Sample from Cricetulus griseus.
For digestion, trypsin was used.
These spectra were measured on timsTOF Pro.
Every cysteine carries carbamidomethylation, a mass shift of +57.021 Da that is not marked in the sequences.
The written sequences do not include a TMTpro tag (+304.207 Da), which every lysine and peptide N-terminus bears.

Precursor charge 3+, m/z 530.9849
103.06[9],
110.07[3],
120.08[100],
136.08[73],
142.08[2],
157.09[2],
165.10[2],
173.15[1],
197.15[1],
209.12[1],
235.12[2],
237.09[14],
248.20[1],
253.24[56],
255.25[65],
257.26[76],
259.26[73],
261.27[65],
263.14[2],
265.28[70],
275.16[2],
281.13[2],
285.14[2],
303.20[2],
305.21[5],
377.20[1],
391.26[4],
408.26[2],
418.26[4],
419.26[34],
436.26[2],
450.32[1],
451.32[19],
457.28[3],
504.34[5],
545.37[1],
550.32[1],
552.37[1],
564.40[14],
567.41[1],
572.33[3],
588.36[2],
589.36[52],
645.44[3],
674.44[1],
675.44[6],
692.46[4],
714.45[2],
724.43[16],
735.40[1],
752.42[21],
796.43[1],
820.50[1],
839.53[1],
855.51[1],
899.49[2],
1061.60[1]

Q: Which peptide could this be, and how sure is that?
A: NLGYFQLK
Estimated confidence: 99%

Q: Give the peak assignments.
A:
120.08: imm(F)
136.08: imm(Y)
589.36: b3
419.26: b1
752.42: b4
451.32: y1
724.43: a4
564.40: y2
675.44: y3-NH3
504.34: a2
305.21: cleaved tag
692.46: y3
391.26: a1
572.33: b3-NH3
899.49: b5
839.53: y4
735.40: b4-NH3

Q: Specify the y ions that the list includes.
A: y1, y2, y3 and y4.

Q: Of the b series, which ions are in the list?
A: b1, b3, b4 and b5.

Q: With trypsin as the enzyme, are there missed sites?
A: It has none.